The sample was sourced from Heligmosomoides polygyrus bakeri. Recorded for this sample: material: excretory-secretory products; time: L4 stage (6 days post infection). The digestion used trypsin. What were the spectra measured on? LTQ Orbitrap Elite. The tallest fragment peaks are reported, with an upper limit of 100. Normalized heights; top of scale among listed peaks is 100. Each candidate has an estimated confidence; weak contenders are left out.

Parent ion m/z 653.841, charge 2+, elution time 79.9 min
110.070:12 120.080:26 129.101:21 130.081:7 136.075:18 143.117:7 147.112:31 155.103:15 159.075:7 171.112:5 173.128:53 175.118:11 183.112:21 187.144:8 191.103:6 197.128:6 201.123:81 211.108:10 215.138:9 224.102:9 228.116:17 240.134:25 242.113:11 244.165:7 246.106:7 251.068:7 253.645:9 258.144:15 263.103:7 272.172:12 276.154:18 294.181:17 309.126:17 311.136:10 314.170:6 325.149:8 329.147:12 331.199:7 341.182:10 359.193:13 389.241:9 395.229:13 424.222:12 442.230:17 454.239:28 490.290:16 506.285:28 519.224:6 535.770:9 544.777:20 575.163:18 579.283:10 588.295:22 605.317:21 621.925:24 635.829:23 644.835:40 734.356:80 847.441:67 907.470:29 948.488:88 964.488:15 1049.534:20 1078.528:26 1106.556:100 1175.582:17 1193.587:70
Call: LSGTTIEDTIEK
Est. probability: 0.99
Competing matches: none
Modifications: none
Formula: C55H95N13O23
Calculated mass: 1305.6664 Da
Explained intensity: 65%
Source protein: Annexin (HPBE_LOCUS16847, A0A3P8E4E5)
Location: 166-177
Organism: Heligmosomoides polygyrus
Matched peaks: 129.101: y1-H2O+ | 147.112: y1+ | 159.075: int. GT | 173.128: a2+ | 183.112: b2-H2O+ | 187.144: int. TI-CO | 197.128: int. TI-H2O | 201.123: b2+ | 215.138: int. TI | 240.134: b3-H2O+ | 246.106: int. SGT | 258.144: b3+ | 276.154: y2+ | 331.199: a4+ | 341.182: b4-H2O+ | 359.193: b4+ | 389.241: y3+ | 424.222: y7++ | 442.230: b5-H2O+ | 490.290: y4+ | 544.777: y10-H2O++ | 588.295: y5-NH3+ | 605.317: y5+ | 644.835: precursor-H2O++ | 734.356: y6+ | 847.441: y7+ | 948.488: y8+ | 1049.534: y9+ | 1106.556: y10+ | 1175.582: y11-H2O+ | 1193.587: y11+